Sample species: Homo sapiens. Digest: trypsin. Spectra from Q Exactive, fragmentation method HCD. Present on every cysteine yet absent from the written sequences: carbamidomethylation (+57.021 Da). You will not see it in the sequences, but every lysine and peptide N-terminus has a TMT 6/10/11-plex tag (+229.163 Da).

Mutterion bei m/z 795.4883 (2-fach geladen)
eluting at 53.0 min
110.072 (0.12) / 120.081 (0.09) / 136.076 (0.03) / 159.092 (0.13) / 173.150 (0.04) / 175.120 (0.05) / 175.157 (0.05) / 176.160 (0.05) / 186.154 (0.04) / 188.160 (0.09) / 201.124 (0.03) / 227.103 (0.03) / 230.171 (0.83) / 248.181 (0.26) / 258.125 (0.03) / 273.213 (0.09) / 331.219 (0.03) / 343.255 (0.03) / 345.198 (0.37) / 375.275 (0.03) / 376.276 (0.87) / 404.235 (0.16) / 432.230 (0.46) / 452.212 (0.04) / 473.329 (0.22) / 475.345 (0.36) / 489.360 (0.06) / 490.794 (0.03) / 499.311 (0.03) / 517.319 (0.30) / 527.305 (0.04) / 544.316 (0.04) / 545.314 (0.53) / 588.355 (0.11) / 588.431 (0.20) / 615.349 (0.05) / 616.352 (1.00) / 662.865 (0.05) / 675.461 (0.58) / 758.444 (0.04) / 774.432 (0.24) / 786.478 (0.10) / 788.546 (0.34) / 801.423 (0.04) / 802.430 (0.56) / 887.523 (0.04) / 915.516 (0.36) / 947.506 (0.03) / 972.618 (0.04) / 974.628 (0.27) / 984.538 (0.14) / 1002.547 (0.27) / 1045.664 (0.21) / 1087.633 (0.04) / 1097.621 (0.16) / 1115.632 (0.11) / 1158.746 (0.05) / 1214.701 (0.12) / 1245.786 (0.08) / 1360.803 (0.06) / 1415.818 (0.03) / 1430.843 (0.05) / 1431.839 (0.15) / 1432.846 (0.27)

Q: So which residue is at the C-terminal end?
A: The residue is lysine (K).

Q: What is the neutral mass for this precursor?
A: 1588.962 Da, obtained as 2 × (m/z − 1.00728).

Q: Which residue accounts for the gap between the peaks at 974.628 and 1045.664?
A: Gap: 71.036 | Match: alanine (A) | Residue mass: 71.037

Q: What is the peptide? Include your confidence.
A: DSLAWLSLVK (99%)

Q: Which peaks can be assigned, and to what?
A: b4 (616.352), y1 (376.276), cleaved tag (230.171), y4 (675.461), b5 (802.430), b3 (545.314), b2 (432.230), b1 (345.198), b6 (915.516), y2 (475.345), y5 (788.546), a3 (517.319), y6 (974.628), b7 (1002.547), a5 (774.432), y7 (1045.664), y3 (588.431), a2 (404.235), b8-H2O (1097.621), b7-H2O (984.538), Imm-W (159.092), b9 (1214.701), b8 (1115.632), a4 (588.355), precursor-H2O^2 (786.478), y9 (1245.786), y8 (1158.746), b3-H2O (527.305), a8 (1087.633), a6 (887.523), internal AW (258.125), internal SL (201.124)

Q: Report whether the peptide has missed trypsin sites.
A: It has none.

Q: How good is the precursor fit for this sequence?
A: The expected m/z is 795.4870, making the error +1.6 ppm.

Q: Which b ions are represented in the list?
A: b1, b2, b3, b4, b5, b6, b7, b8 and b9.